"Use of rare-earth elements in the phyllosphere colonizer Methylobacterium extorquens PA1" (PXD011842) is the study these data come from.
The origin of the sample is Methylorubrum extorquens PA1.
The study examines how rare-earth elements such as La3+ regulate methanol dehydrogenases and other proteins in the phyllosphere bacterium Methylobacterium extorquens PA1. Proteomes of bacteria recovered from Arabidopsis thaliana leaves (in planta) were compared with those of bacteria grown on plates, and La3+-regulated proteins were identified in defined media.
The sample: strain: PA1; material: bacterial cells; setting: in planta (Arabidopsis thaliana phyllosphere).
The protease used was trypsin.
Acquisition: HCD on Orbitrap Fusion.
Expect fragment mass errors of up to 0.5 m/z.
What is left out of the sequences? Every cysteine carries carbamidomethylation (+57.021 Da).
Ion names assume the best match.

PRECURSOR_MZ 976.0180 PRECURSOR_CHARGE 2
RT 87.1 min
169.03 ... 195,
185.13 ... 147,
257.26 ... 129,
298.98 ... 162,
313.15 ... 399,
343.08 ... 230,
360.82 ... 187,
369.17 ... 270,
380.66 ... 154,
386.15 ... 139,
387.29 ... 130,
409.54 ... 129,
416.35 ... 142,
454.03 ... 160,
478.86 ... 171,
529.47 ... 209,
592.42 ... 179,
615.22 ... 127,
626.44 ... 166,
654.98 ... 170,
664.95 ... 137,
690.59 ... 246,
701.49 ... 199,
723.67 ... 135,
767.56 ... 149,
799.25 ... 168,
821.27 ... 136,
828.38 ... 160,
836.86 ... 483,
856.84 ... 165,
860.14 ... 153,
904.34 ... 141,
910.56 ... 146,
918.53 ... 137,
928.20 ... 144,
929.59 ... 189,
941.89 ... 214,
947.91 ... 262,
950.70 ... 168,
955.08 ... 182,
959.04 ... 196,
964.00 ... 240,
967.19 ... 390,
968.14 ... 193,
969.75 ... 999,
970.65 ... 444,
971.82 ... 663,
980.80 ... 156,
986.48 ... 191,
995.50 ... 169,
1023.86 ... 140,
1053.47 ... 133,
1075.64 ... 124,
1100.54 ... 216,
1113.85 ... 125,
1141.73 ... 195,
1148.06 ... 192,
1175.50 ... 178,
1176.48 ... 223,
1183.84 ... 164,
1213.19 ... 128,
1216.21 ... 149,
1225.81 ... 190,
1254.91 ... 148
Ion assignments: b2 at 185.13, b3 at 313.15, y3 at 416.35, y10^2 at 592.42, b6 at 626.44, y6 at 701.49, parent-H2O^2 at 967.19
Assignment: LAQIAEAAGFDYALTQIR (90%)
Theoretical neutral mass: 1950.0211 Da | Error: +0.2 ppm | Intensity explained: 12% | Bonds covered: 6 of 17 | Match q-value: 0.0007 | Measured neutral mass: 1950.021 Da | Order not shown by the fragments: L1-A2, I4-E6, G9-Y12, A13-T15, Q16-R18